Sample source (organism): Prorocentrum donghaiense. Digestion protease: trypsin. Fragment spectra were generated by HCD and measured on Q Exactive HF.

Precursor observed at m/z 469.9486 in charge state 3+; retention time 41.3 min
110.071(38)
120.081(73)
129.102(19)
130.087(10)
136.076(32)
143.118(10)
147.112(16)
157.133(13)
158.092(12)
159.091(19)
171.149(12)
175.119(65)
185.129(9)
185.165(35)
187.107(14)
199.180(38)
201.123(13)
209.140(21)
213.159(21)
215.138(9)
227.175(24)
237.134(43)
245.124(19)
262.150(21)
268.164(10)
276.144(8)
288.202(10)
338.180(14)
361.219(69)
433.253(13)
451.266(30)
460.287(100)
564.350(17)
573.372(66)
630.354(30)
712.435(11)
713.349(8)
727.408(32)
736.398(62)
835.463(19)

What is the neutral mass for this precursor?
1406.824 Da, from (m/z − 1.00728) × 3.

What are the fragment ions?
175.119 [y1 +R], 262.150 [y2 +S], 361.219 [y3 +V], 460.287 [y4 +V], 573.372 [y5 +L], 237.134 [b2 +HV], 338.180 [b3 +T], 451.266 [b4 +L], 564.350 [b5 +L], 736.398 [b7 +GD], 835.463 [b8 +V], 158.092 [y1-NH3], 245.124 [y2-NH3], 433.253 [b4-H2O], 209.140 [a2], 185.165 [int. VL-CO], 187.107 [int. VS], 199.180 [int. LL-CO], 201.123 [int. VT], 213.159 [int. VL], 215.138 [int. TL], 227.175 [int. LL], 110.071 [imm H]

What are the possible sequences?
HVTLLGDVLVVSR
P(correct): 99%
Competing matches: nothing close

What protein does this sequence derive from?
Uncharacterized protein (PCOR1329_LOCUS72530, A0ABN9X4P3, Prorocentrum cordatum), residues 61 to 73.